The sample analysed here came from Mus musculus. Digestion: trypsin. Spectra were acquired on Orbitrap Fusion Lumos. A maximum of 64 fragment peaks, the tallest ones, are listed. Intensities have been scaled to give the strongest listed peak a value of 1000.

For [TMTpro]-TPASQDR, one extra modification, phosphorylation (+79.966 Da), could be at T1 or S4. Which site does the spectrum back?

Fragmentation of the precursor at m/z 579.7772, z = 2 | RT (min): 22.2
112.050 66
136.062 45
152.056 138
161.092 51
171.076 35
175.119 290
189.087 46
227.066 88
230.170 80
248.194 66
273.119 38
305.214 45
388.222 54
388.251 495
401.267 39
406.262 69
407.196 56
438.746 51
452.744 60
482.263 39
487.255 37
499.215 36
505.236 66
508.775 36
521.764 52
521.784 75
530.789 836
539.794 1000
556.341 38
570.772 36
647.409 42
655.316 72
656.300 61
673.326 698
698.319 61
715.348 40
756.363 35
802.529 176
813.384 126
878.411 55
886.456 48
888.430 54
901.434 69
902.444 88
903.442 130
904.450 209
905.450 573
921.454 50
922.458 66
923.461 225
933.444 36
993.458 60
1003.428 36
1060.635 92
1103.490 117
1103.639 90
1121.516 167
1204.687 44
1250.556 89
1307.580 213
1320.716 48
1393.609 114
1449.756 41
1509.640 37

Ion(s) y4 at 505.236 and y6 at 673.326: match for T1, no match for S4. The peptide is [TMTpro]-T[Phospho]PASQDR, with the modification on T1.

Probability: 0.98
Interpreted peaks: 530.789: precursor-H3PO4(2+), 673.326: y6, 175.119: y1, 655.316: y6-H2O, 505.236: y4, 656.300: y6-NH3, 886.456: b6-H3PO4, 305.214: cleaved tag, 556.341: b3-H3PO4, 273.119: y2-NH3, 570.772: precursor-H2O(2+), 499.215: int. PASQD